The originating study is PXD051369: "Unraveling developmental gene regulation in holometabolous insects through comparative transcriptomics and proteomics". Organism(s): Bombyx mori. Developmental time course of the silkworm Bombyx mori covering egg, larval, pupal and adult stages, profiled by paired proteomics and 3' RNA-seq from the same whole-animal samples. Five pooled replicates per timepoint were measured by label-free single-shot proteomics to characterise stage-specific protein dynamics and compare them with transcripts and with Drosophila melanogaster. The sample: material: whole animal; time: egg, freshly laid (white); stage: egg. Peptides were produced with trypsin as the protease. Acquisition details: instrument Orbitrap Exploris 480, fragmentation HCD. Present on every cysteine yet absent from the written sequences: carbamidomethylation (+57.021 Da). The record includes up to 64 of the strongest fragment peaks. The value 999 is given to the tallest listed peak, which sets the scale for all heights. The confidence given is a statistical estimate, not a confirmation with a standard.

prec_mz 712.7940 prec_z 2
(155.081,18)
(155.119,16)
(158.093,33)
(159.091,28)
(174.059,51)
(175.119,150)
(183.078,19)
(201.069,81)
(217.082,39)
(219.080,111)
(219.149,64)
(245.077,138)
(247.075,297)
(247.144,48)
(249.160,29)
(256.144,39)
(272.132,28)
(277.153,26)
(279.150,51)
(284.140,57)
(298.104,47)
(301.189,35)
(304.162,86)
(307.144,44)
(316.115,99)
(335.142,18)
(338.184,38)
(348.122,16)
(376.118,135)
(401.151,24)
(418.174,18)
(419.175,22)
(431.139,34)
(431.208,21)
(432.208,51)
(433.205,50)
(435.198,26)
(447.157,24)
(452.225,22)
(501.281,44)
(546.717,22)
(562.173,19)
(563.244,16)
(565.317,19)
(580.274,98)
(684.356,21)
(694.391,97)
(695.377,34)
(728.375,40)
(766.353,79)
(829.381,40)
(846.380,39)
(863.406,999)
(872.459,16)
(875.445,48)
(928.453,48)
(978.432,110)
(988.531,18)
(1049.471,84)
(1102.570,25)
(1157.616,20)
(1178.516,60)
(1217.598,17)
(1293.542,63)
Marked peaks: 158.09 y(1)-17 | 159.09 immonium W | 175.12 y(1) | 217.08 internal-DE-28 | 219.08 a(2) | 245.08 internal-DE | 247.08 b(2) | 256.14 internal-PW-28 | 284.14 internal-PW | 298.10 internal-DEA-18 | 304.16 y(2) | 316.12 internal-DEA | 348.12 a(3) | 376.12 b(3) | 431.14 internal-DEAD | 431.21 internal-PWF | 432.21 y(6)^2 | 433.21 y(3) | 447.16 b(4) | 563.24 y(4)-17 | 580.27 y(4) | 766.35 y(5) | 846.38 y(6)-17 | 863.41 y(6) | 978.43 y(7) | 1049.47 y(8) | 1178.52 y(9) | 1293.54 y(10)
ID: MDEADPWFEER (prob. 0.99)
Theoretical neutral mass: 1423.5714 Da
Error: +1.4 ppm
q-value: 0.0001
Organism: Bombyx mori